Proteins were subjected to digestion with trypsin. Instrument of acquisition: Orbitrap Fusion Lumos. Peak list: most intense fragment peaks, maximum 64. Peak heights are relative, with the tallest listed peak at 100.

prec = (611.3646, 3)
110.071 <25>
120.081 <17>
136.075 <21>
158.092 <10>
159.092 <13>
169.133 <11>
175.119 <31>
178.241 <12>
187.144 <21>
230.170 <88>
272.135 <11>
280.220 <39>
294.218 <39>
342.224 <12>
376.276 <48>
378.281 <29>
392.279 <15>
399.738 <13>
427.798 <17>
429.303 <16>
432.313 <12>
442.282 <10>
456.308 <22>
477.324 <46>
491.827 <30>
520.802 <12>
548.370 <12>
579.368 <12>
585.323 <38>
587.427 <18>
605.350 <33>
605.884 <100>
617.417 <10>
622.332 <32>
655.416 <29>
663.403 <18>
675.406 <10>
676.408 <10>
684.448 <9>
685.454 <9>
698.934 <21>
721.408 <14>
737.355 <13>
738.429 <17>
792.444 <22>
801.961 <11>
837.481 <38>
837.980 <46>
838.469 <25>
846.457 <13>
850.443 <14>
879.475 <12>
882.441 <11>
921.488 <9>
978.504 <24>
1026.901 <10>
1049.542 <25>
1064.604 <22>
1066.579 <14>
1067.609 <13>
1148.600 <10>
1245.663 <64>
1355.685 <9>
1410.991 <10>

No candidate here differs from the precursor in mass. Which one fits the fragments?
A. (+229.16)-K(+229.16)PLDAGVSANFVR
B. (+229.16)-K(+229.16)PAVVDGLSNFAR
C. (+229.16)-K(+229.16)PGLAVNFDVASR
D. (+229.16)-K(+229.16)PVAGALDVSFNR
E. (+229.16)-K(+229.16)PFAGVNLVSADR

D
Matches among the b and y ions: 6 for A, 9 for B, 7 for C, 19 for D and 5 for E.

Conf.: high
Explained peaks: 120.081 = immonium F, 158.092 = y1-NH3, 175.119 = y1, 230.170 = whole tag, 272.135 = y2-NH3, 294.218 = b1++, 392.279 = b3++, 427.798 = b4++, 456.308 = b5++, 491.827 = b6++, 548.370 = b7++, 587.427 = b1, 605.884 = b8++, 622.332 = y5, 655.416 = b9++, 698.934 = b10++, 737.355 = y6, 850.443 = y7, 921.488 = y8, 978.504 = y9, 1049.542 = y10, 1148.600 = y11, 1245.663 = y12